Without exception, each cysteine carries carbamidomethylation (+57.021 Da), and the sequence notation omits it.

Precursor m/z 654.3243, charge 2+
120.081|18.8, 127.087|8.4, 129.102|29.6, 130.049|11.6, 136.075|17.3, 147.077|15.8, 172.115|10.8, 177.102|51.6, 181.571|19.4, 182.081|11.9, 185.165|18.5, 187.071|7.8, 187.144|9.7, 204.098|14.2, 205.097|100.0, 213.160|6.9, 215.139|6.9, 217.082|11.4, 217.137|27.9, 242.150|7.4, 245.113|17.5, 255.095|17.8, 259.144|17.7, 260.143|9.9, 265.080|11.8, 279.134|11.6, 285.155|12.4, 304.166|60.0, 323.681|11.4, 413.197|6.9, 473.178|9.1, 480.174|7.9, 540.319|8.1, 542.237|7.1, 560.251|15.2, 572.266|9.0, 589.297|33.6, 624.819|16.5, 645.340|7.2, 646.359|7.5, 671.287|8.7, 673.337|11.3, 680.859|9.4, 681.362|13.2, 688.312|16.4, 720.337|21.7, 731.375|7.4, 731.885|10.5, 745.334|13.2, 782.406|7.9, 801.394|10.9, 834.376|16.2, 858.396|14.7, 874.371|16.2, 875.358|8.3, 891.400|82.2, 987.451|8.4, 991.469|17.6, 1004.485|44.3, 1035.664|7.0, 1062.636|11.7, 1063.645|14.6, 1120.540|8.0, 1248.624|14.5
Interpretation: GFVIGNMKEQGQ (prob. 0.99)
Formula: C56H90N16O18S
Calculated monoisotopic mass: 1306.6340 Da
Precursor mass error: +0.1 ppm
Matched intensity: 51%
Backbone bonds with an ion: 8 of 11
Organism: Homo sapiens
Precursor neutral mass: 1306.634 Da
Peptide ends: one end was not made by the enzyme
Annotated peaks: 147.077 (y1), 204.098 (y2), 589.297 (y5), 720.337 (y6), 834.376 (y7), 891.400 (y8), 1004.485 (y9), 205.097 (b2), 304.166 (b3), 130.049 (y1-NH3), 187.071 (y2-NH3), 572.266 (y5-NH3), 874.371 (y8-NH3), 987.451 (y9-NH3), 177.102 (a2), 185.165 (VI-CO internal), 213.160 (VI internal), 260.143 (MK internal), 285.155 (IGN internal), 120.081 (imm(F))

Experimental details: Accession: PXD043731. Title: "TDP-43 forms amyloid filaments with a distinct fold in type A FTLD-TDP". Sample organism: Homo sapiens. The protease here was chymotrypsin. Fragmentation was carried out by HCD, with Orbitrap Eclipse as the instrument.